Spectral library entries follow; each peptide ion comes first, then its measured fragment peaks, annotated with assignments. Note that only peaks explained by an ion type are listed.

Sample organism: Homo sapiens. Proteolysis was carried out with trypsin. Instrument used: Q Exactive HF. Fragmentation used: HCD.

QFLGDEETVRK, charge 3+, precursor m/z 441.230
101.071	21	a1
102.055	77	imm. E
120.081	100	imm. F
129.102	40	y1-H2O
130.086	22	y1-NH3
147.113	33	y1
248.139	18	a2
252.169	17	y4²⁺
258.122	27	b2-H2O
286.141	13	int LGD
303.213	21	y2
307.685	19	y5-H2O²⁺
371.206	13	b3-H2O
372.206	46	y6-H2O²⁺
381.214	26	y6²⁺
402.282	32	y3
428.228	18	b4-H2O
435.226	20	p-H2O³⁺
438.724	17	y7²⁺
467.234	95	y8²⁺
503.330	92	y4
523.777	42	y9²⁺
543.256	61	b5-H2O
614.364	13	y5-H2O
632.371	48	y5
672.300	19	b6-H2O
761.416	25	y6
933.462	34	y8
Reliability: confident

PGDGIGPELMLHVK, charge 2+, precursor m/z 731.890
102.055	13	imm. E
110.072	53	imm. H
127.087	11	a2
129.102	38	y1-H2O
130.086	22	y1-NH3
147.113	43	y1
155.081	27	b2
246.181	31	y2
270.108	45	b3
286.140	12	int DGI
327.129	83	b4
383.239	25	y3
412.219	64	a5
440.211	25	b5
496.325	12	y4
609.298	16	b12²⁺
966.544	33	y8
1023.566	100	y9
1080.542	21	b11
1193.659	11	y11
Reliability: confident

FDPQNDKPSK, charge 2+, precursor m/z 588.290
101.071	9	imm. Q
120.081	60	imm. F
129.102	100	y1-H2O
130.086	11	y1-NH3
147.113	20	y1
235.107	13	a2
263.103	10	b2
331.200	11	y3
455.186	7	int DPQN
457.240	64	y8²⁺
459.292	8	y4
583.280	6	int PQNDK
688.361	14	y6
816.412	6	y7
913.471	19	y8
Reliability: confident